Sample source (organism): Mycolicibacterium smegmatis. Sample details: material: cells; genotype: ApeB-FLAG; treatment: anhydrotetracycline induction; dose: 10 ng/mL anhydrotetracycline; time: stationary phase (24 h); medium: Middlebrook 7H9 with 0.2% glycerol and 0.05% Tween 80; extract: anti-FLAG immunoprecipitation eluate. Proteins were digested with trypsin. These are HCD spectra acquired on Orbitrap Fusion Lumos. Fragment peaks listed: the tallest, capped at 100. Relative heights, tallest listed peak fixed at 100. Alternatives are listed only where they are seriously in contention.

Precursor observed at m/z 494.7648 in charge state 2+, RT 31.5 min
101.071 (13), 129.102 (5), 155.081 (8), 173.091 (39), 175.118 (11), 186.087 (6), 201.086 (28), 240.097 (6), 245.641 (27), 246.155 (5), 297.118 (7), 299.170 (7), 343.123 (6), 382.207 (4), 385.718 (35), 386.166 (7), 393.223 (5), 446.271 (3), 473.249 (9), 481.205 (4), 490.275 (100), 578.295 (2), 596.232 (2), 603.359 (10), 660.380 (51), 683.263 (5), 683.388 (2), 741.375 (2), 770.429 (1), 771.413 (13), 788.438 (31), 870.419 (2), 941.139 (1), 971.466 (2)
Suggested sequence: AEQGLPFAR (very high, 99%)
Mods: none
Chemical formula: C44H69N13O13
Precursor mass error: +1.3 ppm
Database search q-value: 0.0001
Measured neutral mass: 987.515 Da
Annotation: 175.118 [y_1 +R]; 246.155 [y_2 +A]; 393.223 [y_3 +F]; 490.275 [y_4 +P]; 245.641 [y_4^2+]; 603.359 [y_5 +L]; 660.380 [y_6 +G]; 788.438 [y_7 +Q]; 201.086 [b_2 +AE]; 386.166 [b_4 +QG]; 473.249 [y_4-17]; 771.413 [y_7-17]; 578.295 [b_6-18]; 173.091 [a_2]; 186.087 [int QG]; 299.170 [int QGL]; 101.071 [Imm-Q]
Likely co-fragmented peptide: C(cam)LKAPILSDSSC(cam)K [z=3] - 481.205 [y_4]; 596.232 [y_5]; 683.263 [y_6]; 683.388 [b_6]